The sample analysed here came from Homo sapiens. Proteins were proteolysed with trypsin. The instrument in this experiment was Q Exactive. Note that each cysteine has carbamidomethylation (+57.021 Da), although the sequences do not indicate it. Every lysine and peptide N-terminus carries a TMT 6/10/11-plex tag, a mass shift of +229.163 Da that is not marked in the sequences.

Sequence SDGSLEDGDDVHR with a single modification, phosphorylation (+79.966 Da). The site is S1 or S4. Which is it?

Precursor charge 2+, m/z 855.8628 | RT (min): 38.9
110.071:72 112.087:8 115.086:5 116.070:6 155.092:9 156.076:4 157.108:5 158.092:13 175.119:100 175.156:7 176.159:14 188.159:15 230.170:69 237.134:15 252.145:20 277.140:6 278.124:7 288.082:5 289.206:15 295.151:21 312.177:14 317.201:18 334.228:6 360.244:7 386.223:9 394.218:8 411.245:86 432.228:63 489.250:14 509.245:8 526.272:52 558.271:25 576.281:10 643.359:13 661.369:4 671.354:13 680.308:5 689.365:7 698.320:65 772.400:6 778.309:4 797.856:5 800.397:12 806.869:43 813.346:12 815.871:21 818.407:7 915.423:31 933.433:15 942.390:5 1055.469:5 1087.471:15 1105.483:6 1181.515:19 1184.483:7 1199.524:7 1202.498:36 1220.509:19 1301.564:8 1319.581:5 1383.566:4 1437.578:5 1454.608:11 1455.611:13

The modified residue is S4: SDGS[+79.9663]LEDGDDVHR. Modification at S4 explains b_1 at 317.201, b_2 at 432.228 and b_3 at 489.250; modification at S1 does not.

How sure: near certain
Ion assignments:
mz,ion
110.07,Imm-H
112.09,Imm-R-NH3
157.11,y_1-H2O
158.09,y_1-NH3
175.12,y_1
230.17,tag ion
237.13,int(VH)
288.08,int(DGD)
289.21,a_1
295.15,y_2-NH3
312.18,y_2
317.20,b_1
394.22,y_3-NH3
411.25,y_3
432.23,b_2
489.25,b_3
509.25,y_4-NH3
526.27,y_4
558.27,b_4-H3PO4
671.35,b_5-H3PO4
680.31,y_6-H2O
698.32,y_6
800.40,b_6-H3PO4
806.87,p-H3PO4++
813.35,y_7
915.42,b_7-H3PO4
942.39,y_8
1055.47,y_9
1087.47,b_9-H3PO4
1181.52,y_11-H3PO4
1202.50,b_10-H3PO4
1301.56,b_11-H3PO4